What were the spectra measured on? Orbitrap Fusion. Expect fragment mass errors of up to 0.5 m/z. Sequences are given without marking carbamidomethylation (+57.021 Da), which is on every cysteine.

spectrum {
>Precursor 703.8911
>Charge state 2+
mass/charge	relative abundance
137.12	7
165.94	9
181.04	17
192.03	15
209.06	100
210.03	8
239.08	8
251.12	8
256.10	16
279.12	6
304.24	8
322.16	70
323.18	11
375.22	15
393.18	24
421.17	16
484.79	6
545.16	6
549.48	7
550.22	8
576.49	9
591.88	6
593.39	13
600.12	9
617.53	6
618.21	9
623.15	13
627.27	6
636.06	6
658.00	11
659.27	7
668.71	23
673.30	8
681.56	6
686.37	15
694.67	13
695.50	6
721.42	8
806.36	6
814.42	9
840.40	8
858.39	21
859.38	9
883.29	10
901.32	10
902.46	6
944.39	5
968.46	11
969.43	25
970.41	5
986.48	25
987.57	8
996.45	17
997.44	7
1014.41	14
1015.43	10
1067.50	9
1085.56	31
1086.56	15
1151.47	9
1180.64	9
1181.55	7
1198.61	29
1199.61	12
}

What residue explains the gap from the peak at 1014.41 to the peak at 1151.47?
Subtraction gives 137.06, which matches the residue mass of histidine (H) (137.06).

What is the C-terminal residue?
It is lysine (K).

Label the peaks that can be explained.
  256.10 y2
  393.18 y3
  593.39 y5
  721.42 y6
  858.39 y7
  986.48 y8
  1085.56 y9
  1198.61 y10
  209.06 b2
  322.16 b3
  421.17 b4
  686.37 b6
  814.42 b7
  901.32 b8
  1014.41 b9
  1151.47 b10
  576.49 b10(2+)
  137.12 y1-H2O
  239.08 y2-NH3
  375.22 y3-H2O
  840.40 y7-H2O
  968.46 y8-H2O
  969.43 y8-NH3
  484.79 y8-H2O(2+)
  1067.50 y9-H2O
  1180.64 y10-H2O
  659.27 y11-H2O(2+)
  192.03 b2-NH3
  304.24 b3-H2O
  996.45 b9-H2O
  181.04 a2
  694.67 p-H2O(2+)
  859.38 y7 isotope
  902.46 b8 isotope
  970.41 y8-NH3 isotope
  987.57 y8 isotope
  1015.43 b9 isotope
  1086.56 y9 isotope
  1199.61 y10 isotope

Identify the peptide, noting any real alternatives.
* AHLVQHQSIHTK[Label:13C(6)15N(2)] (0.99)